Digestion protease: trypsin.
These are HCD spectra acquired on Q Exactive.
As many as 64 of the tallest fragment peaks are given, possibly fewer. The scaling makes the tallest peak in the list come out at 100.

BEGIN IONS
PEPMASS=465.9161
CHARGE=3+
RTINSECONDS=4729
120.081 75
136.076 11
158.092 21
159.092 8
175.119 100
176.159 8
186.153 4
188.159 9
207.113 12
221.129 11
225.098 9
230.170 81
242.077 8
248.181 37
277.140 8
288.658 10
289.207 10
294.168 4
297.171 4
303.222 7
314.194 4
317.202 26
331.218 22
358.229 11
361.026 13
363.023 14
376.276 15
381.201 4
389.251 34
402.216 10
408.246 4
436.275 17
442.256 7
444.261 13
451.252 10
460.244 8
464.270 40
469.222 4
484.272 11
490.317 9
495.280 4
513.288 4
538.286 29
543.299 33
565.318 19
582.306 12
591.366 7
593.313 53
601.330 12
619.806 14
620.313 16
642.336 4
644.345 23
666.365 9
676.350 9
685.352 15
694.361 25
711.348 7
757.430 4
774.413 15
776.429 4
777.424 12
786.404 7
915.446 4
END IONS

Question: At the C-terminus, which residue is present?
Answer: Arginine, symbol R.

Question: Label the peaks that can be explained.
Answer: y1 at 175.119; y2 at 331.218; y6++ at 402.216; b1 at 317.202; b2 at 464.270; b3 at 593.313; b4 at 694.361; y1-NH3 at 158.092; y2-NH3 at 314.194; y3-NH3 at 451.252; y4-NH3 at 538.286; y5-NH3 at 685.352; y6-NH3 at 786.404; y7-NH3 at 915.446; b4-H2O at 676.350; a1 at 289.207; a2 at 436.275; a3 at 565.318; a4 at 666.365; precursor-NH3+++ at 460.244; internal-SH at 225.098; internal-HR at 294.168; internal-SHR at 381.201; Imm-F at 120.081; tag ion at 230.170

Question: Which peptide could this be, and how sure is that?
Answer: {"(tmt)-SFETFSHRR": "secure, 99%"}